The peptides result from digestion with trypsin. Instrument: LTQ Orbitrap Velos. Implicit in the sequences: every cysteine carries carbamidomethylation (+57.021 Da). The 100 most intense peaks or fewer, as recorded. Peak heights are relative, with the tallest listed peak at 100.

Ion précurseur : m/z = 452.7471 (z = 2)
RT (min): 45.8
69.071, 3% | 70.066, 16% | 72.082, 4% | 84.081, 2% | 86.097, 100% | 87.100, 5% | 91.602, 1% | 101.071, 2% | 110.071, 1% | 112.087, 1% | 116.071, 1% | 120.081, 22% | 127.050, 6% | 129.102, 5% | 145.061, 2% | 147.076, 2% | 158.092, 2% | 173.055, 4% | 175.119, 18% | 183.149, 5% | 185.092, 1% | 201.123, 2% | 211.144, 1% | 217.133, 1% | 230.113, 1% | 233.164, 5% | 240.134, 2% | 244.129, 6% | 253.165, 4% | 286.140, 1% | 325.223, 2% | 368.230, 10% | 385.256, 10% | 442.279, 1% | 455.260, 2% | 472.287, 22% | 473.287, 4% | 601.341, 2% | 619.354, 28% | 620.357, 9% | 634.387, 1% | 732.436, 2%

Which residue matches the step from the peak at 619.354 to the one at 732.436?
Spacing 113.082 -> leucine or isoleucine (L/I), residue mass 113.084.

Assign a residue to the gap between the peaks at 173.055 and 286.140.
With a residue mass of 113.084, leucine or isoleucine (L/I) matches the gap of 113.085.

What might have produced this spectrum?
#1 GDIFSPIR: 99%

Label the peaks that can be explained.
{"175.12": "y1", "385.26": "y3", "472.29": "y4", "619.35": "y5", "732.44": "y6", "173.06": "b2", "286.14": "b3", "158.09": "y1-NH3", "368.23": "y3-NH3", "455.26": "y4-NH3", "601.34": "y5-H2O", "145.06": "a2", "183.15": "internal PI-CO", "185.09": "internal SP", "211.14": "internal PI", "70.07": "imm(P)", "86.10": "imm(L/I)", "112.09": "imm(R-NH3)", "120.08": "imm(F)", "87.10": "imm(L/I) M+1", "473.29": "y4 M+1", "620.36": "y5 M+1"}

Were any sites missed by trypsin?
Count: 0.